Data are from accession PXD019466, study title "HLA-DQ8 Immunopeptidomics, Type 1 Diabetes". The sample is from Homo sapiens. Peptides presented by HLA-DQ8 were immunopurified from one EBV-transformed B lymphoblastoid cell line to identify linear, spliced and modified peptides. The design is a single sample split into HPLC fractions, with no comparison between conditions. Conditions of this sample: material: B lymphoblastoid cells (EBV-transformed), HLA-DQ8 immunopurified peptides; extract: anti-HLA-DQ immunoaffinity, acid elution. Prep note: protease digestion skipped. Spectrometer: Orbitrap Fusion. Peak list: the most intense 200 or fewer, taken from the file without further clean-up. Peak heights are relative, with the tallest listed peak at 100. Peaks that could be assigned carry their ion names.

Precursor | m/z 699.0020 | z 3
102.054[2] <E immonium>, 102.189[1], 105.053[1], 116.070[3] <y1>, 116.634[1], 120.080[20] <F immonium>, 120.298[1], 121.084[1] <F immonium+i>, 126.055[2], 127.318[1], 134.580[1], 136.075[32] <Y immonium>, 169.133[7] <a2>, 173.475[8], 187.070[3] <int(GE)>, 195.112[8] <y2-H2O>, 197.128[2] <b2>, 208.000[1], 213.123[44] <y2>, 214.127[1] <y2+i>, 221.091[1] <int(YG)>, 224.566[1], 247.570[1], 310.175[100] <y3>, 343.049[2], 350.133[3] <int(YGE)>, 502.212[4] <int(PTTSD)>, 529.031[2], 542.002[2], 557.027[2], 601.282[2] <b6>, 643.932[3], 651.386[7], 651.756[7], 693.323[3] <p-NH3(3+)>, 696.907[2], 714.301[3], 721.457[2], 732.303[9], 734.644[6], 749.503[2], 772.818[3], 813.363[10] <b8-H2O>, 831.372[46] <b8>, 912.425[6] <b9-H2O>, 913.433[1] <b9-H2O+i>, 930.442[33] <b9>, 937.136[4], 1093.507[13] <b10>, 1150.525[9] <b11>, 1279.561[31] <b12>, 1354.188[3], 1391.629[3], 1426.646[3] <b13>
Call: VPTTSDTEVYGEFYPVPPP
ID confidence: secure
Other possibilities: nothing close
PTMs: none
Share of listed intensity explained: 83%
Cleavages seen: 11 of 18
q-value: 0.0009
Source protein: NEDD4 family-interacting protein 2 (NDFIP2, Q9NV92)
Location: 158-176
Protein's organism: Homo sapiens